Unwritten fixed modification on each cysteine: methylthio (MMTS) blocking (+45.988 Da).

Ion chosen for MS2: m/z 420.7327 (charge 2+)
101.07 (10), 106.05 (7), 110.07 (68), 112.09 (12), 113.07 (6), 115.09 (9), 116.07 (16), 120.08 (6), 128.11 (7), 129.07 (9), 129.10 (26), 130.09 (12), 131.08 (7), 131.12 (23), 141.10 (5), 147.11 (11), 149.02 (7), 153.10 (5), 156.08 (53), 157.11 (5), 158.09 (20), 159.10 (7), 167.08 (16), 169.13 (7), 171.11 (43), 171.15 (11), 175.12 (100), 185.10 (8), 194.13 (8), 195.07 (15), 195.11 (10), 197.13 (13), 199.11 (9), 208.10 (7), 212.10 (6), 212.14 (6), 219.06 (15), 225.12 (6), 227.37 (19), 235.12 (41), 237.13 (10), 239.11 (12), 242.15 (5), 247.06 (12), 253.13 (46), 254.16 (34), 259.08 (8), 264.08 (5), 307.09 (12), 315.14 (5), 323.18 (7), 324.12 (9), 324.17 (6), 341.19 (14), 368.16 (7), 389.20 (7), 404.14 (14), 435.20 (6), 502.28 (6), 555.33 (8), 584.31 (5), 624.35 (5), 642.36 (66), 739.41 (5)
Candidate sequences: {"TPPRPVSS": 0.90}
PTMs: none | Theoretical neutral mass: 839.4501 Da | Error: +0.9 ppm | Backbone bonds with an ion: 4 of 7 | Precursor neutral mass: 839.451 Da
Fragment ions:
m/z 106.05: y1
m/z 112.09: imm(R-NH3)
m/z 171.11: a2
m/z 199.11: b2
m/z 389.20: y4
m/z 624.35: y6-H2O
m/z 642.36: y6
m/z 739.41: y7

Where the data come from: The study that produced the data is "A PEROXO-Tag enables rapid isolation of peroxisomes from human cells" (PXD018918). Biological source: Homo sapiens. Conditions of this sample: strain: HEK293T; material: whole-cell lysate; extract: none (whole-cell digest); pool: Control-PEROXO and HA-PEROXO cells combined, high pH fractionated. The sample was digested using trypsin. Run on Q Exactive HF-X.